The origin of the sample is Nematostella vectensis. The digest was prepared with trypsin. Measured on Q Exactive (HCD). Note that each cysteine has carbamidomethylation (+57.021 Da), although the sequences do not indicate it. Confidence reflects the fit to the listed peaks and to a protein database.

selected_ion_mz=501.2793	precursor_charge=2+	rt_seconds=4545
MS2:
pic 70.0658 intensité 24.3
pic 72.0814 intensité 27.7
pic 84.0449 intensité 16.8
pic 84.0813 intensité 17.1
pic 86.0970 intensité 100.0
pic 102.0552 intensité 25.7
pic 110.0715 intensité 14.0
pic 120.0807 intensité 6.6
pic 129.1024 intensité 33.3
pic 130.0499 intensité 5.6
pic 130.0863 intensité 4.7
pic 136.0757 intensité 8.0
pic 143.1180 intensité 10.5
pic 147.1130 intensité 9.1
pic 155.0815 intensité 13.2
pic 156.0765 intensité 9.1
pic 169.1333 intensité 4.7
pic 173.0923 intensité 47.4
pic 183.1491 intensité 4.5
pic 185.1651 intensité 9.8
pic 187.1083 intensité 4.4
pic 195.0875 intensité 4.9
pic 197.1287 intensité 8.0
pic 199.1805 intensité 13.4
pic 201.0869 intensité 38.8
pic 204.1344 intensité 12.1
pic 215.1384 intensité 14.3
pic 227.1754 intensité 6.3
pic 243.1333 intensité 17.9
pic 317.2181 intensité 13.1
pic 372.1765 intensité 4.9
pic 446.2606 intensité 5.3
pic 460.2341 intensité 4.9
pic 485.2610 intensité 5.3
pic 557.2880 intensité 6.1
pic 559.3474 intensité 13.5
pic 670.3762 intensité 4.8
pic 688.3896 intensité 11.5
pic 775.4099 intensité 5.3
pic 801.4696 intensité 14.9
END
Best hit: LEEIAEGIK
Est. probability: 0.98
Also possible: nothing close
Theoretical neutral mass: 1000.5441 Da; Matched intensity: 44%; Cleavages seen: 6 of 8; Source protein: RWD domain-containing protein 1 (NEMVEDRAFT_v1g36131, A7RPH3); Taxon: Nematostella vectensis; Precursor neutral mass: 1000.544 Da; Stretches of unproven order: L1-E2, G7-I8
Ion assignments:
147.11: y1
317.22: y3
446.26: y4
243.13: b2
372.18: b3
485.26: b4
129.10: y1-H2O
130.09: y1-NH3
215.14: a2
84.04: E-H2O immonium
84.08: K-NH3 immonium
86.10: L/I immonium
102.06: E immonium